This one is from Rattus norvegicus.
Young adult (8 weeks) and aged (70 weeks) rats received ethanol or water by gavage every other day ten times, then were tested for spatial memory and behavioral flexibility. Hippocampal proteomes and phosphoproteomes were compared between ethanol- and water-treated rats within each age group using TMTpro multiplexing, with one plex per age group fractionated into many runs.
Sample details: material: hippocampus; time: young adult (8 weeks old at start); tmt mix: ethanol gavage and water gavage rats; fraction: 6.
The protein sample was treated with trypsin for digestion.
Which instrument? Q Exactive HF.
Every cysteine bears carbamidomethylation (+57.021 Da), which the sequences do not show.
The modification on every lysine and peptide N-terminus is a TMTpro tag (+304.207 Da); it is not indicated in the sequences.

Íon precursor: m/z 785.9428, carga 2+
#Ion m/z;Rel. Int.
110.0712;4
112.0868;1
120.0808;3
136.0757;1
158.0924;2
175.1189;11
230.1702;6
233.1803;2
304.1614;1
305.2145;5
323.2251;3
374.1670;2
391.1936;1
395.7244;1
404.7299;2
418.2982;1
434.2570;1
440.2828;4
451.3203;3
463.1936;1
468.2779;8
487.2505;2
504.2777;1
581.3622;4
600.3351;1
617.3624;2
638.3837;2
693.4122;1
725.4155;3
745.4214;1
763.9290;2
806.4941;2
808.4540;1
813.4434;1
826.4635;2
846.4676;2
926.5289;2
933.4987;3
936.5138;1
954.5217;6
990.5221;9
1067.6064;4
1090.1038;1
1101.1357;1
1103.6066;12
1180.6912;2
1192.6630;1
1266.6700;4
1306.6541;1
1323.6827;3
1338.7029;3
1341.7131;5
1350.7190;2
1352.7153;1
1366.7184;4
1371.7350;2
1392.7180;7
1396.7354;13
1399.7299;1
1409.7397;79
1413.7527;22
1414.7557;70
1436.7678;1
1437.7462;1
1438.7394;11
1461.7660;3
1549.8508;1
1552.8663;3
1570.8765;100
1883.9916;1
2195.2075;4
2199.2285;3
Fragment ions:
ion	m/z
y1 +R	175.1189
y2 +E	304.1614
y3 +S	391.1936
y4 +L	504.2777
y5 +L	617.3624
y6 +Q	745.4214
y7 +T	846.4676
y8 +S	933.4987
y9 +G	990.5221
y10 +L	1103.6066
b1 +Y	468.2779
b2 +L	581.3622
b3 +G	638.3837
b4 +S	725.4155
b5 +T	826.4635
b6 +Q	954.5217
b7 +L	1067.6064
b8 +L	1180.6912
y1-NH3	158.0924
y3-NH3	374.1670
y4-NH3	487.2505
y5-NH3	600.3351
b5-H2O	808.4540
b6-H2O	936.5138
a1	440.2828
a6	926.5289
precursor	1570.8765
Imm-R-NH3	112.0868
Imm-Y	136.0757
cleaved tag	305.2145
Possible identities: {"YLGSTQLLSER": "confident"}
Mods: only the fixed ones | Chemical formula: C63[13C]7H116N16[15N]2O22 | Calculated mass: 1569.8687 Da | Explained intensity: 41% | Bonds covered: 10 of 10 | Order taken from the database: none